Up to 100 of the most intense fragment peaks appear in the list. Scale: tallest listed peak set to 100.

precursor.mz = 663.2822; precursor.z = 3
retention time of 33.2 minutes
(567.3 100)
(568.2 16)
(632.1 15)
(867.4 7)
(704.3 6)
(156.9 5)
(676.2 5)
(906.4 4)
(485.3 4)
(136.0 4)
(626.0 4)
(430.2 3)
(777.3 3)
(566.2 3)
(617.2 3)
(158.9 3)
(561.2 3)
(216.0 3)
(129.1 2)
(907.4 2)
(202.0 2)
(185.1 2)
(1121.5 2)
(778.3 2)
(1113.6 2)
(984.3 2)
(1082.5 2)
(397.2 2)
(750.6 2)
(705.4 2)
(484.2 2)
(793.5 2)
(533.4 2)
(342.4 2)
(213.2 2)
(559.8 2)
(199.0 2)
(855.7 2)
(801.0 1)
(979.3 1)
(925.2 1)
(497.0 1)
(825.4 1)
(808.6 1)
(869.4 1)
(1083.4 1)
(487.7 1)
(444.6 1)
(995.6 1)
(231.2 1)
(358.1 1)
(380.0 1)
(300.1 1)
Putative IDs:
- RSDAMDTESQYSGYSYK 99%
Modifications: none; Formula: C83H122N22O33S; Calculated mass: 1986.8265 Da; Error: -0.9 ppm; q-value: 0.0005; Source protein: MKIAA1215 protein (Vangl2, Q6ZPV8); Protein's organism: Mus musculus; Neutral mass: 1986.825 Da; Residues the ladder does not order: R1-A4, M5-D6, S9-Q10, G13-K17
Assigned peaks: y7 = 867.4; y6 = 704.3; b6 = 676.2; b8 = 906.4; imm(Y) = 136.0; b4 = 430.2; b7 = 777.3; y5 = 617.2; b10 = 1121.5; b7 isotope = 778.3; y9 = 1082.5; y6 isotope = 705.4; y9 isotope = 1083.4

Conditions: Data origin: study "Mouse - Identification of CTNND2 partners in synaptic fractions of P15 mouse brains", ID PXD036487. Sampled organism(s): Mus musculus. Experimental condition: strain: Swiss; material: brain synaptic membrane fraction; time: postnatal day 15. Protease: trypsin. Acquired on Orbitrap Fusion with HCD. Fragment masses are of low resolution, good to about 0.5 m/z.